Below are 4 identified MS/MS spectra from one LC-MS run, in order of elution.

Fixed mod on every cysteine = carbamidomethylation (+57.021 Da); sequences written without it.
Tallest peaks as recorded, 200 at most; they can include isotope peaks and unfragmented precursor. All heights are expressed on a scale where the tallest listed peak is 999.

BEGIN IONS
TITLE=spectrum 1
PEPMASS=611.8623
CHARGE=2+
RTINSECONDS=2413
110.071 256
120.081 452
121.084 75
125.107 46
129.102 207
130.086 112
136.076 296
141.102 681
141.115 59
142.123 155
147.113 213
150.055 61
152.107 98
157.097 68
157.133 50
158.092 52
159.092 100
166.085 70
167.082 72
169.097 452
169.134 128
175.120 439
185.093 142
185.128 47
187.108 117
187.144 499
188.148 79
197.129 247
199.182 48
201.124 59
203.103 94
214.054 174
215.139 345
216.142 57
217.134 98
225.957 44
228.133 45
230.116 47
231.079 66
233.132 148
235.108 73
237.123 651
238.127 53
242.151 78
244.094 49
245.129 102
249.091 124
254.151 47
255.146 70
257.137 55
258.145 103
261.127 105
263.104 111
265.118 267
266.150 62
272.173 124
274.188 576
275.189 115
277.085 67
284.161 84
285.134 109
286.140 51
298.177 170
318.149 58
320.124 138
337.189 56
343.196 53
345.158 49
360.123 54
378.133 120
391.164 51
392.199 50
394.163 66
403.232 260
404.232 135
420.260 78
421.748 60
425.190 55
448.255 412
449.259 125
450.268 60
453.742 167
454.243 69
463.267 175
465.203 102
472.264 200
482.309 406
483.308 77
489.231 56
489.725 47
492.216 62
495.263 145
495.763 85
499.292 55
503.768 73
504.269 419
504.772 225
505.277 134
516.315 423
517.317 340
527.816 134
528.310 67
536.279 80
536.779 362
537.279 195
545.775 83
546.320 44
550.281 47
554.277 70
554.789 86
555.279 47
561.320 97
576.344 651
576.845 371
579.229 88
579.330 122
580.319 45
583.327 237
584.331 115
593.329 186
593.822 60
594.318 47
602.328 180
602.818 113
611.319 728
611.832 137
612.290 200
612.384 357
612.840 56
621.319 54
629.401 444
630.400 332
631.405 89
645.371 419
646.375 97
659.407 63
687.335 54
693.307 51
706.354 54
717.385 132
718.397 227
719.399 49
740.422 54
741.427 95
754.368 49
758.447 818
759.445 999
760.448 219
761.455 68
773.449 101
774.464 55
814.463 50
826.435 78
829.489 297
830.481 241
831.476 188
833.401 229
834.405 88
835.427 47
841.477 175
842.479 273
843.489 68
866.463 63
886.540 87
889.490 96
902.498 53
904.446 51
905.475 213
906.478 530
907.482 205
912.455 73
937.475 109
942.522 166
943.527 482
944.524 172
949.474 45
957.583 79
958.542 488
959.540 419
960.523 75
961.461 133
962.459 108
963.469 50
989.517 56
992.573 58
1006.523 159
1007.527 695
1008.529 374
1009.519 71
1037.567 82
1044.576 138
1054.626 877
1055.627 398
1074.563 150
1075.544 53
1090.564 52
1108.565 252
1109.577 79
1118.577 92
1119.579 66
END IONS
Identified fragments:
1054.63  y10
141.10  a2
576.34  y11^2+
169.10  b2
1055.63  y10 isotope
576.85  y11^2+ isotope
147.11  y1
129.10  y1-18
527.82  y10^2+
130.09  y1-17
258.15  y2-17
773.45  y7
886.54  y8
957.58  y9
528.31  y5-18
659.41  y6
266.15  b3
337.19  b4
546.32  y5
Interpretation: APPALNISALQK
Certainty: 90%
Alternatives: none in contention
Modified residues: none
Chemical formula: C55H95N15O16
Explained intensity: 14%
Backbone bonds with an ion: 8 of 11
Precursor neutral mass: 1221.710 Da
Order not fixed by the main ion series: S8-Q11
Probable co-eluting peptide: LTTM[Oxidation]ELLEVR (2+, m/z 610.83): y1 175.12, b2 215.14, y2 274.19, y3 403.23, y4 516.32, y5 629.40, y7 905.48, y8 1006.52

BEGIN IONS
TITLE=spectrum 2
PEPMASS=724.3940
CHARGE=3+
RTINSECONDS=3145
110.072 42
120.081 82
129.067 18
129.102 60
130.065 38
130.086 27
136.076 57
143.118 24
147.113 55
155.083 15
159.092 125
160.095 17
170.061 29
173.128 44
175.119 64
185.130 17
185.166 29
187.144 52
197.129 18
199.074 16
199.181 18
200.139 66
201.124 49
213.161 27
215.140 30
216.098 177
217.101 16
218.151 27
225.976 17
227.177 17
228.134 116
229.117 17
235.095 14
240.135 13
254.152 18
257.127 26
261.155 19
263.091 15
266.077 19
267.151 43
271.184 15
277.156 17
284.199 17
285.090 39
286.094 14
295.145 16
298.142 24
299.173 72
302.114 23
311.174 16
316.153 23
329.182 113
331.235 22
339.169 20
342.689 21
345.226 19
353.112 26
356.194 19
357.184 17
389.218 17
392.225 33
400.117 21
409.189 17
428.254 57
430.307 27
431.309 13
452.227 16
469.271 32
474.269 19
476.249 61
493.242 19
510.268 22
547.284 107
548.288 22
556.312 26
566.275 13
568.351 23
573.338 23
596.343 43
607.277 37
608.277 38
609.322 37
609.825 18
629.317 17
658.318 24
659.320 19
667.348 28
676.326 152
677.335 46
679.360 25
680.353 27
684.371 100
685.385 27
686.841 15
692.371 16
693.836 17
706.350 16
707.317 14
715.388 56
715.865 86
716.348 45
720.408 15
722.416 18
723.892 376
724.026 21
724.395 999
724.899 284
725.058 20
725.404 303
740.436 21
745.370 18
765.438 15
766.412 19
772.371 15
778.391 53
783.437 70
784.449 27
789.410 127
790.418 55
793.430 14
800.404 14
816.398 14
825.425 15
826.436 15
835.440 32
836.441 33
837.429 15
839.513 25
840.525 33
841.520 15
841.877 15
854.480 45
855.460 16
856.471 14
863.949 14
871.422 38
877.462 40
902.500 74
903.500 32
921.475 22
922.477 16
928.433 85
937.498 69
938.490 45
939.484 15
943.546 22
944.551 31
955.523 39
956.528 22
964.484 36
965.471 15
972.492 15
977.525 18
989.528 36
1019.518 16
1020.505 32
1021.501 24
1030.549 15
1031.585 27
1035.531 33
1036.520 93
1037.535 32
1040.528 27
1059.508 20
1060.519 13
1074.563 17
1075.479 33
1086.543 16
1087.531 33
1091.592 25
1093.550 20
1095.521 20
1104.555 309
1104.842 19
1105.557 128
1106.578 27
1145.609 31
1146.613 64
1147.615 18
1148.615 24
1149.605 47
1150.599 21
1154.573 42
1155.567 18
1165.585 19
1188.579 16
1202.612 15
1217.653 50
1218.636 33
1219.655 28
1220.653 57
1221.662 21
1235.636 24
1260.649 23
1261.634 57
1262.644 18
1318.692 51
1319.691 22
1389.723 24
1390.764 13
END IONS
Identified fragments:
724.40  precursor^3+
216.10  b2
676.33  y6
789.41  y7
329.18  b3
547.28  y5
684.37  b6
902.50  y8
299.17  internal QVA
783.44  b7
937.50  b9-18
476.25  y4
129.10  y1-18
428.25  b4
147.11  y1
790.42  y7 isotope
677.34  y6 isotope
854.48  b8
955.52  b9
989.53  y9
903.50  y8 isotope
667.35  b6-17
130.09  y1-17
556.31  b5
658.32  y6-18
956.53  b9 isotope
548.29  y5 isotope
261.16  y2
766.41  b7-17
659.32  y6-18 isotope
356.19  internal VQQ
389.22  y3
1086.54  y10-17
217.10  b2 isotope
311.17  b3-18
199.07  b2-17
765.44  b7-18
972.49  y9-17
863.95  y16-17^2+
Interpretation: SQLVQQVATINSLLEASQNK
Certainty: 99%
Alternatives: none in contention
Modified residues: none
Chemical formula: C92H159N27O33
Explained intensity: 33%
Backbone bonds with an ion: 17 of 19
Precursor neutral mass: 2170.160 Da
Order not fixed by the main ion series: S1-Q2, I10-N11

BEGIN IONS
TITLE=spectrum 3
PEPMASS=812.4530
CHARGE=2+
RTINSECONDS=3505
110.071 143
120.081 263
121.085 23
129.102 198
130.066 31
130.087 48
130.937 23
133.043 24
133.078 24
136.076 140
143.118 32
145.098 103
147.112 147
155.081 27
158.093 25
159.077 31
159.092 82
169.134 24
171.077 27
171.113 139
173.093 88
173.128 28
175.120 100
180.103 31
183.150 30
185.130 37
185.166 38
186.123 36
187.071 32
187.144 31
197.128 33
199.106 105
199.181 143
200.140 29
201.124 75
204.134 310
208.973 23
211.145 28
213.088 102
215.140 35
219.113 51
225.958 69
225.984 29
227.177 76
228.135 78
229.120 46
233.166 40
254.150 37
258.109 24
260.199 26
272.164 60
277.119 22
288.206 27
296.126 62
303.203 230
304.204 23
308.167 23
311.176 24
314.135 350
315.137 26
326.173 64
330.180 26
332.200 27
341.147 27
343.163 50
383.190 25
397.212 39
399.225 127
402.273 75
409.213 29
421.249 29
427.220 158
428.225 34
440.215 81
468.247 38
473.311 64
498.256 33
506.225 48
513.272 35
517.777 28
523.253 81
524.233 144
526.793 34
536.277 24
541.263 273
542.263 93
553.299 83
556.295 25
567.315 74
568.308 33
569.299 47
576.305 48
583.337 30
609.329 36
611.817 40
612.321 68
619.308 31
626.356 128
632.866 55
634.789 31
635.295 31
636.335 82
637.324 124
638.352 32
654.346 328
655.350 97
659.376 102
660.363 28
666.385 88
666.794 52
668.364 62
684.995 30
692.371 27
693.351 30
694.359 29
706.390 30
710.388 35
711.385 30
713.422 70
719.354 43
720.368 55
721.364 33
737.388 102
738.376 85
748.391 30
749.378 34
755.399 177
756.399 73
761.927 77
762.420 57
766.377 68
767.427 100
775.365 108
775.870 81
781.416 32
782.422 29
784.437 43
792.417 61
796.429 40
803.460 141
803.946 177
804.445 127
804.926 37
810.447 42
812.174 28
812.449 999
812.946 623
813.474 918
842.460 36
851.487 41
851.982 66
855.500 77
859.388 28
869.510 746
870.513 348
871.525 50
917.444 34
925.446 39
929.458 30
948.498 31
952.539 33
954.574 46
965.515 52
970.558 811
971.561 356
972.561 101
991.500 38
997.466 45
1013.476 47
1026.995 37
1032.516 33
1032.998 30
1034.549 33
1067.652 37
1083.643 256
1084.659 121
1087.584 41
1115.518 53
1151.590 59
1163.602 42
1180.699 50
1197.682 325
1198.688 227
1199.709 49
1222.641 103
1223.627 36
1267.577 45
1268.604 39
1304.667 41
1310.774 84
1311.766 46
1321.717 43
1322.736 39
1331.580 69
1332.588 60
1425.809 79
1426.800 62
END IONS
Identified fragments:
812.45  precursor^2+
970.56  y10
869.51  y9
812.95  precursor^2+ isotope
971.56  y10 isotope
314.14  b3
870.51  y9 isotope
654.35  b6
1197.68  y12
204.13  y2
541.26  b5
1083.64  y11
303.20  y3
1198.69  y12 isotope
129.10  y1-18
803.95  precursor-17^2+
755.40  b7
427.22  b4
147.11  y1
524.23  b5-17
803.46  precursor-18^2+
171.11  a2
626.36  a6
804.45  precursor-17^2+ isotope
399.23  a4
637.32  b6-17
199.11  b2
1222.64  b12
737.39  b7-18
659.38  y7
213.09  internal PD
972.56  y10 2nd isotope
655.35  b6 isotope
542.26  b5 isotope
738.38  b7-17
1310.77  y13
553.30  internal PDLNI
636.34  b6-18
523.25  b5-18
440.22  internal PDLN
1425.81  y14
228.14  internal LN
761.93  y15^2+
201.12  internal DL-28
402.27  y4
567.32  internal PLGEAV
756.40  b7 isotope
326.17  internal PDL
473.31  y5
296.13  b3-18
1426.80  y14 isotope
1151.59  b11
965.52  b9
343.16  internal DLN
130.09  y1-17
229.12  internal DL
1321.72  b13
1304.67  b13-17
851.49  y9-18
397.21  internal PLGE
468.25  internal PLGEA
186.12  y2-18
215.14  internal IT
428.23  b4 isotope
197.13  internal IT-18
952.54  y10-18
187.07  internal GE
159.08  internal GE-28
948.50  b9-17
187.14  internal IT-28
183.15  internal PL-28
200.14  internal LN-28
409.21  b4-18
211.15  internal PL
315.14  b3 isotope
258.11  internal GEA
304.20  y3 isotope
Interpretation: TPDLNITPLGEAVVGK
Certainty: 99%
Alternatives: none in contention
Modified residues: none
Chemical formula: C72H122N18O24
Explained intensity: 63%
Backbone bonds with an ion: 13 of 15
Precursor neutral mass: 1622.891 Da
Order not fixed by the main ion series: P8-L9, G10-E11

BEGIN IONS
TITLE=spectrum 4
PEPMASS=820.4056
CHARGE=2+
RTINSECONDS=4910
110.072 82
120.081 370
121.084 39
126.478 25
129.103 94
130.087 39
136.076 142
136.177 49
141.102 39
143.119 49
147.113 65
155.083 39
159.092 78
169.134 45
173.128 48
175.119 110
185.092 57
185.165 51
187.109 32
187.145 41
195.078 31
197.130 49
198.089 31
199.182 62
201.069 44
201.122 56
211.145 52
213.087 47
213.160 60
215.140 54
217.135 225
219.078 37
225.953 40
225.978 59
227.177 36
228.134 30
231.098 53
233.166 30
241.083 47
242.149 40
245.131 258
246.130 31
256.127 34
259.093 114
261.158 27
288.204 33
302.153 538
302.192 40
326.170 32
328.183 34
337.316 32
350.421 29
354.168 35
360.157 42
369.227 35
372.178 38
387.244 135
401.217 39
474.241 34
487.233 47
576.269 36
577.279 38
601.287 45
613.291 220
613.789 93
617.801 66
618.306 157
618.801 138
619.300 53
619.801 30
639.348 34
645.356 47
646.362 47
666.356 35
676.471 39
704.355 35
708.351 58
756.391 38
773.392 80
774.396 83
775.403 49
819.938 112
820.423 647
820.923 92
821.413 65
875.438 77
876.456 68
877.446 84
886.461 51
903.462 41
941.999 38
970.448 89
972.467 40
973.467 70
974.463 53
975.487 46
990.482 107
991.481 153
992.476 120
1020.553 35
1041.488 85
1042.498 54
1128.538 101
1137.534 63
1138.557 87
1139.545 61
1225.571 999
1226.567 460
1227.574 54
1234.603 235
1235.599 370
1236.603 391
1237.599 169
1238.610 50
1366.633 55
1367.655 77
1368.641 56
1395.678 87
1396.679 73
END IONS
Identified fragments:
1225.57  y11
302.15  b3
1226.57  y11 isotope
120.08  imm(F)
245.13  b2
217.14  a2
613.29  y11^2+
175.12  y1
613.79  y11^2+ isotope
970.45  y8
1395.68  y13
1041.49  y9
1396.68  y13 isotope
708.35  y6
1042.50  y9 isotope
1227.57  y11 2nd isotope
121.08  imm(F) isotope
Interpretation: MLGLPSAFDMMLTGR
Certainty: 99%
Alternatives: none in contention
Modified residues: none
Chemical formula: C71H118N18O20S3
Explained intensity: 34%
Backbone bonds with an ion: 7 of 14
Precursor neutral mass: 1638.797 Da
Order not fixed by the main ion series: M1-L2, P5-S6, F8-D9, M10-G14

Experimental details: The sample originates from Scophthalmus maximus. Experimental condition: material: liver lipid droplets; time: 48 hours post-injection; treatment: PBS injection (control). The peptides result from digestion with trypsin. Measured on Q Exactive HF (HCD).